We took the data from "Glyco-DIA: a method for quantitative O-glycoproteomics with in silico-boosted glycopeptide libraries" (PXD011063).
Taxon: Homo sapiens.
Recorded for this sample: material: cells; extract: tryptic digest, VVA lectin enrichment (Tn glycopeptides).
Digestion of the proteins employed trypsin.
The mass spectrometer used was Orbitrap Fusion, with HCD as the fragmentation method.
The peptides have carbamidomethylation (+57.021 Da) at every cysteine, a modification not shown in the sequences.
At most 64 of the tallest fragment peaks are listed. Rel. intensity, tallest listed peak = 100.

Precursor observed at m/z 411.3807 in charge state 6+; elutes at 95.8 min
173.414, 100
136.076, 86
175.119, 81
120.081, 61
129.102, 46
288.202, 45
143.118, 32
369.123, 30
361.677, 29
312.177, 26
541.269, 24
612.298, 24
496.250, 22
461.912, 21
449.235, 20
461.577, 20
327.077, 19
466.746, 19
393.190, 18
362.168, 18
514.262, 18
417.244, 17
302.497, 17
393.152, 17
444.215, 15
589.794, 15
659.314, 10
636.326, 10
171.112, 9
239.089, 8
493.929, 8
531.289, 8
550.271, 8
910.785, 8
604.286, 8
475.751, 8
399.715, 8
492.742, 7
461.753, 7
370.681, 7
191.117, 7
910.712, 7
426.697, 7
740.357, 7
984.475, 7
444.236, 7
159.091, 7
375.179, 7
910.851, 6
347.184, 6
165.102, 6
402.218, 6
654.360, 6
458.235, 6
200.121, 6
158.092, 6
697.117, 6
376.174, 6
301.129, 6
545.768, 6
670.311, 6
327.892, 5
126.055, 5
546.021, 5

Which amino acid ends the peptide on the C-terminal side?
R, that is, arginine.

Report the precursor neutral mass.
2462.241 Da, calculated as (m/z − 1.00728) × 6.

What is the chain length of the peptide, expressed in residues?
20 amino acid residues.

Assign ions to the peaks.
175.12 y1 +R, 312.18 y2 +H, 449.24 y3 +H, 612.30 y4 +Y, 740.36 y5 +Q, 370.68 y5^2+, 444.22 y6^2+ +F, 984.48 y7 +P, 492.74 y7^2+, 541.27 y8^2+ +P, 589.79 y9^2+ +P, 514.26 y12^3+ +SFK, 171.11 b2 +LG, 461.58 b12^3+, 493.93 b13^3+ +P, 158.09 y1-NH3, 362.17 y5-NH3^2+, 143.12 a2, 301.13 int. HY, 654.36 int. PSFKPP, 120.08 imm F, 136.08 imm Y, 461.91 b12^3+ iso1

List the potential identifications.
LGLNQHYPSFKPPPFQYHHR
Match confidence: very strong

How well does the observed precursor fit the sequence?
m/z (calc) = 411.3805; error = +0.4 ppm.

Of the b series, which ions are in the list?
b2, b12 and b13.

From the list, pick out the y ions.
y1, y2, y3, y4, y5, y6, y7, y8, y9 and y12.

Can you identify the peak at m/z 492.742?
The peak at m/z 492.742 comes from y7^2+, that is, the last 7 residues (PFQYHHR), charge 2+.